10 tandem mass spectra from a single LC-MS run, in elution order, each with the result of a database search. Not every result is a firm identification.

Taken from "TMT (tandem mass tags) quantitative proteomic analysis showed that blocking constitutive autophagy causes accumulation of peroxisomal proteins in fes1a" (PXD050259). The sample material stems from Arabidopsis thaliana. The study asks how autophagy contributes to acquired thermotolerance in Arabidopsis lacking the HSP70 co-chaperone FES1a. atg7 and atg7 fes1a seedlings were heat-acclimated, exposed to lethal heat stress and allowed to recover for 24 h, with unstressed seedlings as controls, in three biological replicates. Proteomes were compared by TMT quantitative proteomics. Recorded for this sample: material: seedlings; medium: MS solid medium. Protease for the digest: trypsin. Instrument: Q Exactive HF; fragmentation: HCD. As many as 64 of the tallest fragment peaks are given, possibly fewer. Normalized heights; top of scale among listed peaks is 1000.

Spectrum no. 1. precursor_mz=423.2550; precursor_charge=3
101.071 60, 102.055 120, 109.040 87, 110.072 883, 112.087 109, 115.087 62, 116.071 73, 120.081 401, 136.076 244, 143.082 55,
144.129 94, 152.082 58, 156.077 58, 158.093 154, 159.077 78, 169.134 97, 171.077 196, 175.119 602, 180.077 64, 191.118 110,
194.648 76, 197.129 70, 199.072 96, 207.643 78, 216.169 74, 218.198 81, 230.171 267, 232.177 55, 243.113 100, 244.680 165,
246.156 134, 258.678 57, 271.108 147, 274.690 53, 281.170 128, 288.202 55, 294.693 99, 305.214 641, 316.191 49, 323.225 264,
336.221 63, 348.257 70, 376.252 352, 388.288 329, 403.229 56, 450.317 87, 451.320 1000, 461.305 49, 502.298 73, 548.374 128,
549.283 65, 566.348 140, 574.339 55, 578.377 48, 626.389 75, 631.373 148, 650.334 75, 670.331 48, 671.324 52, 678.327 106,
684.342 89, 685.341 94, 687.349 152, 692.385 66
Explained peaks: y1 at 451.320; b1 at 376.252; b4 at 631.373; y2-NH3²⁺ at 246.156; a1 at 348.257; immonium E at 102.055; tag ion at 305.214
Putative peptide: [TMTpro]-AASPEGK[TMTpro]
Assignment confidence: 0.25
Could also be: another sequence or form - 0.75

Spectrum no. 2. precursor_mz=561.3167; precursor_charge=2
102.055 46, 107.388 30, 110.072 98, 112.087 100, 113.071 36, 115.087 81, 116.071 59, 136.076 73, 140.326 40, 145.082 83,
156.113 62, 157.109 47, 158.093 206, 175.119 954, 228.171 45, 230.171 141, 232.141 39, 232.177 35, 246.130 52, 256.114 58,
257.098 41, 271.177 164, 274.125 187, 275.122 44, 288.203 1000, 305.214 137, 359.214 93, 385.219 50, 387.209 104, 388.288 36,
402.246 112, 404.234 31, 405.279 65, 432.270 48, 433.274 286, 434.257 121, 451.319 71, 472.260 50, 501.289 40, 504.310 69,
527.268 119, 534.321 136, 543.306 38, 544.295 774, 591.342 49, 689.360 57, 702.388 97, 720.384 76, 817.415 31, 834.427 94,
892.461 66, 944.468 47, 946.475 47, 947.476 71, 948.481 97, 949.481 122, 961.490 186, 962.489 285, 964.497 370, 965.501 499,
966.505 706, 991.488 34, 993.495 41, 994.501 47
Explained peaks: y1 at 175.119; y2 at 288.203; y3 at 402.246; y6 at 689.360; b1 at 433.274; b2 at 504.310; b3 at 591.342; b4 at 720.384; b5 at 834.427; y1-H2O at 157.109; y1-NH3 at 158.093; y2-NH3 at 271.177; y3-NH3 at 385.219; a1 at 405.279; immonium E at 102.055; immonium R-NH3 at 112.087; tag ion at 305.214
Putative peptide: [TMTpro]-QASENLR
Assignment confidence: 0.85
Could also be: another sequence or form - 0.15
Residues the ladder does not order: none

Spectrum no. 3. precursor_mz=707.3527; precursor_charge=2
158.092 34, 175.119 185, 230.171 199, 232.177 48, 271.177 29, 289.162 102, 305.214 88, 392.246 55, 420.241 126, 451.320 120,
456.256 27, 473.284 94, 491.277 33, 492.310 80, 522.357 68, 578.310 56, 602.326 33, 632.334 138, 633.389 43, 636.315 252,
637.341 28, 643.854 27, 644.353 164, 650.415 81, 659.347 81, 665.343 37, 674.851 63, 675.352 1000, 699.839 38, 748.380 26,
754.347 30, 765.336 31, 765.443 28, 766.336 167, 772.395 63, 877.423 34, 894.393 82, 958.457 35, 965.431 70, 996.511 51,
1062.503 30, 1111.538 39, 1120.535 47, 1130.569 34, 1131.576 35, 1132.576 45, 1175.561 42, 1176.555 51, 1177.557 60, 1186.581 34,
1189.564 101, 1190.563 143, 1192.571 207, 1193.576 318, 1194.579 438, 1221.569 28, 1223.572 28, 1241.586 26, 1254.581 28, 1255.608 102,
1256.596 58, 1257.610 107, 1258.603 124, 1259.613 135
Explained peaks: y1 at 175.119; y4 at 473.284; y5 at 602.326; y8 at 965.431; b1 at 392.246; b3 at 578.310; b4 at 665.343; y1-NH3 at 158.092; y2-NH3 at 271.177; y4-NH3 at 456.256; y7-CH4SO at 772.395; y9-CH4SO at 958.457; b5-CH4SO at 748.380; b6-CH4SO at 877.423; b8-CH4SO at 1062.503; b9-H2O at 1221.569; parent-CH4SO²⁺ at 675.352; tag ion at 305.214
Putative peptide: [TMTpro]-SGESM[Oxidation]ENALR
Assignment confidence: 0.90
Residues the ladder does not order: N7-L9

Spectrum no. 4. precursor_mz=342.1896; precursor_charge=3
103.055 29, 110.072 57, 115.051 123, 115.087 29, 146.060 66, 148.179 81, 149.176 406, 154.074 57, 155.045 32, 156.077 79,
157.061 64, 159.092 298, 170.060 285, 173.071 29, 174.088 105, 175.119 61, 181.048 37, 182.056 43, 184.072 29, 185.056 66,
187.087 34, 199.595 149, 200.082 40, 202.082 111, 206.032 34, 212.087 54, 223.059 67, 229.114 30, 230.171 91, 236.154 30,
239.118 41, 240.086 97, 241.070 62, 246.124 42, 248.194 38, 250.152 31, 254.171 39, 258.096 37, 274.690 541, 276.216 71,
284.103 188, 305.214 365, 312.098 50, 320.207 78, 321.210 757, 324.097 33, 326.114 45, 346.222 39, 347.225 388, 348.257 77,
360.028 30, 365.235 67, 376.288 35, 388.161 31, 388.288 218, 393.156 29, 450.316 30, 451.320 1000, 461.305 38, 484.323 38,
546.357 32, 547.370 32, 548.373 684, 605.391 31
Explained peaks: no ion series assigned
Putative peptide: none found

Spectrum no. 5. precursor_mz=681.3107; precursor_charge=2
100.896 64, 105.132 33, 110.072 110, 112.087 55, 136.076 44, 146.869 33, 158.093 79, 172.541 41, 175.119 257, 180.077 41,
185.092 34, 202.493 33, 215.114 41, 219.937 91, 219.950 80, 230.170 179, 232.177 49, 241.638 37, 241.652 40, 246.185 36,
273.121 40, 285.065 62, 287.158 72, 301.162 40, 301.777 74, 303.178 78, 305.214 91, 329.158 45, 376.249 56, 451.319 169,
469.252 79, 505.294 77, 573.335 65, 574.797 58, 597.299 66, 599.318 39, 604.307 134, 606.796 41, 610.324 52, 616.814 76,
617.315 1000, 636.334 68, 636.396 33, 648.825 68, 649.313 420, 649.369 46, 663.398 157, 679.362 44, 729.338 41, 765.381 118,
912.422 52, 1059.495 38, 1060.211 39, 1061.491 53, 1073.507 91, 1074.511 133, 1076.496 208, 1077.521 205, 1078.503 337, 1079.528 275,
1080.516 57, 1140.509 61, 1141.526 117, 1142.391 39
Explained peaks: y1 at 175.119; y3 at 303.178; b1 at 376.249; b2 at 505.294; b3 at 636.334; b4 at 765.381; b5 at 912.422; y1-NH3 at 158.093; y2-NH3 at 215.114; parent-CH4SO²⁺ at 649.313; immonium R-NH3 at 112.087; tag ion at 305.214
Putative peptide: [TMTpro]-AEMEM[Oxidation]M[Oxidation]AGR
Assignment confidence: 0.90
Residues the ladder does not order: A7-G8

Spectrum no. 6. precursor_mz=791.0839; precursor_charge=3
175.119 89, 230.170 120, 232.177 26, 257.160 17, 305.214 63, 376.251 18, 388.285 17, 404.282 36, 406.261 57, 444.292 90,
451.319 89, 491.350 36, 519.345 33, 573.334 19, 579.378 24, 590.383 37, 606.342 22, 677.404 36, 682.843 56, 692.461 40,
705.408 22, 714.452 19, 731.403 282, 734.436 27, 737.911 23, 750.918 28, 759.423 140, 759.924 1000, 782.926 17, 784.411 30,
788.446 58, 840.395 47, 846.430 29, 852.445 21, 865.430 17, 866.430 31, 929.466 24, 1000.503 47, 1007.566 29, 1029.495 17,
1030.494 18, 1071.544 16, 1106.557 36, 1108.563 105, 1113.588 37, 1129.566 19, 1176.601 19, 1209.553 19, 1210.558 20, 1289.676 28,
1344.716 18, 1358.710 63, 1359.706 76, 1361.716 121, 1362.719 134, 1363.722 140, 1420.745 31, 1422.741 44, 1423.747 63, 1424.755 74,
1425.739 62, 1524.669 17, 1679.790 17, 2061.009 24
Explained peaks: y1 at 451.319; y2 at 579.378; y3 at 692.461; y6 at 1007.566; b1 at 376.251; b3 at 606.342; b4 at 705.408; b9²⁺ at 682.843; b12 at 1679.790; b12²⁺ at 840.395; tag ion at 305.214
Putative peptide: [TMTpro]-ATEVMRQEDAEDLQK[TMTpro]
Assignment confidence: 0.90
Residues the ladder does not order: T2-E3, M5-D9, A10-D12

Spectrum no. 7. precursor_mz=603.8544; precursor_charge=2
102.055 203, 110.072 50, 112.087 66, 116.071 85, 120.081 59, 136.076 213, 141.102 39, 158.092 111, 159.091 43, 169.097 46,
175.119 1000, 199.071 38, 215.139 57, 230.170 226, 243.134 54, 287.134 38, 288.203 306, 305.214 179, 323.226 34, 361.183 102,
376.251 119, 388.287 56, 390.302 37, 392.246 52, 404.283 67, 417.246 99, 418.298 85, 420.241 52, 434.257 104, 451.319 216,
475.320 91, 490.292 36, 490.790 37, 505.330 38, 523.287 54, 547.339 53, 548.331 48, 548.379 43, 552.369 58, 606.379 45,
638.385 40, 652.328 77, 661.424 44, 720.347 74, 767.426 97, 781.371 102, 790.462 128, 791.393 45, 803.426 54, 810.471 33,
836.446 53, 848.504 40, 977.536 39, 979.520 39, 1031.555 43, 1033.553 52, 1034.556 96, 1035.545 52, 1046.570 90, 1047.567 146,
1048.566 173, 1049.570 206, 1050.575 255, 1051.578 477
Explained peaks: y1 at 175.119; y3 at 417.246; y7 at 803.426; b1 at 404.283; b3 at 548.331; b4 at 661.424; b5 at 790.462; y1-NH3 at 158.092; y2-NH3 at 287.134; immonium E at 102.055; immonium R-NH3 at 112.087; tag ion at 305.214
Putative peptide: [TMTpro]-VGSIEIER
Assignment confidence: 0.40
Could also be: another sequence or form - 0.60
Likely co-fragmented peptide: [TMTpro]-LSTLEADR (2+, m/z 604.84): y3 at 361.183; b2 at 505.330; b3 at 606.379; y7 at 791.393; b5 at 848.504

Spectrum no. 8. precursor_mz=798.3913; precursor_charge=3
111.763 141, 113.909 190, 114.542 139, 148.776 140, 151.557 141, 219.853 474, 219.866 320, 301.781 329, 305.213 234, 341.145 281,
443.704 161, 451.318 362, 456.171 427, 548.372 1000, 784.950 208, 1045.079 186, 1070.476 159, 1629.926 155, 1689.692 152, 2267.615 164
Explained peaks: no ion series assigned
Putative peptide: no confident match

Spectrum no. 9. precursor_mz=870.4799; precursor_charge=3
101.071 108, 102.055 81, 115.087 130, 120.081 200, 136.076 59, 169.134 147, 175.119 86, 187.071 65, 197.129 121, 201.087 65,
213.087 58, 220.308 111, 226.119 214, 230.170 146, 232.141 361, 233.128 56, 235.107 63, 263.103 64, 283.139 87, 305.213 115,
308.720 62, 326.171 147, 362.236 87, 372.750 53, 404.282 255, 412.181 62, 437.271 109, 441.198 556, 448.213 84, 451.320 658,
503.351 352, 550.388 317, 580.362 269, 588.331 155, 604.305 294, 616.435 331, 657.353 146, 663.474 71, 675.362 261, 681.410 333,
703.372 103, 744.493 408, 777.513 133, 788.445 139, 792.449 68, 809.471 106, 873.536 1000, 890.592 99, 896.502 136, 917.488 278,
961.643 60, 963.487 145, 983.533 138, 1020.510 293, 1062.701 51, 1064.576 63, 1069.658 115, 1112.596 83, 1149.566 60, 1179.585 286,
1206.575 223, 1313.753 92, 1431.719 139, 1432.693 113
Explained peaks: y1 at 451.320; y2 at 580.362; y3 at 681.410; y4 at 809.471; y5 at 896.502; y6 at 983.533; b1 at 404.282; b2 at 503.351; b3 at 616.435; b4 at 744.493; b5 at 873.536; b7 at 1069.658; y4-NH3 at 792.449; internal EPV at 326.171; internal PVED at 441.198; immonium Q at 101.071; immonium E at 102.055; tag ion at 305.213
Putative peptide: [TMTpro]-VVIQEPVEDLAESSQTEK[TMTpro]
Assignment confidence: 0.99
Residues the ladder does not order: P6-V7, E8-E12

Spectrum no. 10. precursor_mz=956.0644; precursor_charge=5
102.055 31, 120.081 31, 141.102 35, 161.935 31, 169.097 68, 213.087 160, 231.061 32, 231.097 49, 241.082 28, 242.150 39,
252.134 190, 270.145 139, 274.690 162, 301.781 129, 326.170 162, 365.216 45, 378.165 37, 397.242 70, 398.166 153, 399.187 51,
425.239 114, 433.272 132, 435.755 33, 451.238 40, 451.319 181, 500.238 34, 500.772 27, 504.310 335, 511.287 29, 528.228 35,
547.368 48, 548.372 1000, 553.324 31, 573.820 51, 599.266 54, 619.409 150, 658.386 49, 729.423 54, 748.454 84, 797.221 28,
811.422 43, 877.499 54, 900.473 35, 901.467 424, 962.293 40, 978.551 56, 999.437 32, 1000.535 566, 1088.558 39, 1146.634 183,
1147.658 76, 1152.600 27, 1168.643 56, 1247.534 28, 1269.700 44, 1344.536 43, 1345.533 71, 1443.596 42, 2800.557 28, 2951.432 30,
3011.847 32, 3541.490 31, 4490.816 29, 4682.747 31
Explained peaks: y1 at 451.319; y2 at 548.372; y2²⁺ at 274.690; y3 at 619.409; y4 at 748.454; y5 at 877.499; y6 at 978.551; y8 at 1146.634; y8²⁺ at 573.820; b1 at 433.272; b2 at 504.310; b4 at 658.386; b5 at 729.423; b7 at 901.467; b8 at 1000.535; b10 at 1168.643; internal AP-CO at 141.102; internal AP at 169.097; internal PD at 213.087; internal DD at 231.061; internal ET at 231.097; internal IQ at 242.150; internal PAT-H2O at 252.134; internal PAT at 270.145; internal PDL at 326.170; internal ETF at 378.165; internal PGAGD at 398.166; internal ETPA at 399.187; internal VPDL at 425.239; internal IQEE at 500.238; internal PATIQ at 511.287; internal PATEE at 528.228; internal PATEEA at 599.266; immonium E at 102.055; immonium F at 120.081
Putative peptide: [TMTpro]-QAPGAGDVPATIQEEDDDDDVPDLVVGETFETPATEEAPK[TMTpro]
Assignment confidence: 0.90
Residues the ladder does not order: P3-G4, G6-D7, P9-A10, T11-T32, P33-A34